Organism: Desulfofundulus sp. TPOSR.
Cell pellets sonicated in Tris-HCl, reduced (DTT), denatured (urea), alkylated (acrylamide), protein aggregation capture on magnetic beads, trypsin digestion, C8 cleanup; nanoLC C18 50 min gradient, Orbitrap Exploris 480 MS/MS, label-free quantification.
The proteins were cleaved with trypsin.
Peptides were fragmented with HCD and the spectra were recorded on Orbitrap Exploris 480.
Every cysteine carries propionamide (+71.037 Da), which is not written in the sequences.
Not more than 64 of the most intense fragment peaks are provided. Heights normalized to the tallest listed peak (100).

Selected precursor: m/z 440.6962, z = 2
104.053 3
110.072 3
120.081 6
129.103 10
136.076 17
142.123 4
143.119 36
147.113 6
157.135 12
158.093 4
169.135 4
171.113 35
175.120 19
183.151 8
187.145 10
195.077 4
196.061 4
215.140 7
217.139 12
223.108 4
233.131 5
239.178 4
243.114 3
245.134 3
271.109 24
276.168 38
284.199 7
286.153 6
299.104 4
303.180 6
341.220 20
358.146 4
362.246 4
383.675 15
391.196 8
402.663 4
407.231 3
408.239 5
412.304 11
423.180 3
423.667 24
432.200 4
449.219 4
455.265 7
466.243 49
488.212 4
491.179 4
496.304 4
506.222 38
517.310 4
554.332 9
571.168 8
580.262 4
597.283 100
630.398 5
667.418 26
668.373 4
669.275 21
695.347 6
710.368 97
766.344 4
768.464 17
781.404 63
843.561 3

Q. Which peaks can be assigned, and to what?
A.
mz,ion
175.120,y1+ +R
276.168,y2+ +T
391.196,y3+ +D
506.222,y4+ +D
766.344,y6+ +PY
383.675,y6++
158.093,y1-NH3+
488.212,y4-H2O+
195.077,b2-NH3+
358.146,b3-NH3+
136.076,Imm-Y

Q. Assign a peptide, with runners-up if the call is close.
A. NPYDDTR (near certain, 99%)

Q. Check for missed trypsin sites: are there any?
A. None.